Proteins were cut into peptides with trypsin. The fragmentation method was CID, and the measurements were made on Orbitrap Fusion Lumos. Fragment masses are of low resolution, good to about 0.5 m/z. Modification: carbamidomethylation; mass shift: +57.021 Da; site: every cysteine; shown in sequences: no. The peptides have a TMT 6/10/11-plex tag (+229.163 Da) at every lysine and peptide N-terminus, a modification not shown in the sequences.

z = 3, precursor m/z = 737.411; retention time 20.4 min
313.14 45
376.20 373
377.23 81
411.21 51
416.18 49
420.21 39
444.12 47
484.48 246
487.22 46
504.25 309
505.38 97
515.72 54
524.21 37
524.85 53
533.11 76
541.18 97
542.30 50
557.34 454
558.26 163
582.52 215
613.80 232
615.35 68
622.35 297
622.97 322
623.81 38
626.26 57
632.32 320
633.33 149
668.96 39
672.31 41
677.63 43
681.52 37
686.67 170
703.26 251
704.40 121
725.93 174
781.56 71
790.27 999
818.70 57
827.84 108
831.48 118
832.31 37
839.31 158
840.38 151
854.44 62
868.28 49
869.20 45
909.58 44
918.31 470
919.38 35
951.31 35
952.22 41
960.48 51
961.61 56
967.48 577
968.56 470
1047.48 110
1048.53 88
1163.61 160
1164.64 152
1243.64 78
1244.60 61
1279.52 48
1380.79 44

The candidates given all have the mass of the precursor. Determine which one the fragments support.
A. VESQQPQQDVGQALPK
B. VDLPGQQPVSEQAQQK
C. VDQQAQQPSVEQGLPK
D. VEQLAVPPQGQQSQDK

Choice B (VDLPGQQPVSEQAQQK). b and y ions that find a matching peak: 1 for A, 18 for B, 2 for C and 4 for D.

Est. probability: 0.99
Interpreted peaks: 376.20: y1, 377.23: y1 iso1, 444.12: b2, 484.48: b7^2, 487.22: y2-NH3, 504.25: y2, 505.38: y2 iso1, 557.34: b3, 558.26: b3 iso1, 582.52: b9^2, 613.80: y9-NH3^2 or y9-H2O^2, 615.35: y3-NH3, 622.35: y9^2, 632.32: y3, 633.33: y3 iso1, 686.67: y10^2, 703.26: y4, 704.40: y4 iso1, 790.27: b13^2, 827.84: y13^2, 831.48: y5, 832.31: y5 iso1, 839.31: b6, 918.31: b15^2, 960.48: y6, 967.48: b7, 1047.48: y7, 1048.53: y7 iso1, 1163.61: b9, 1243.64: y9, 1244.60: y9 iso1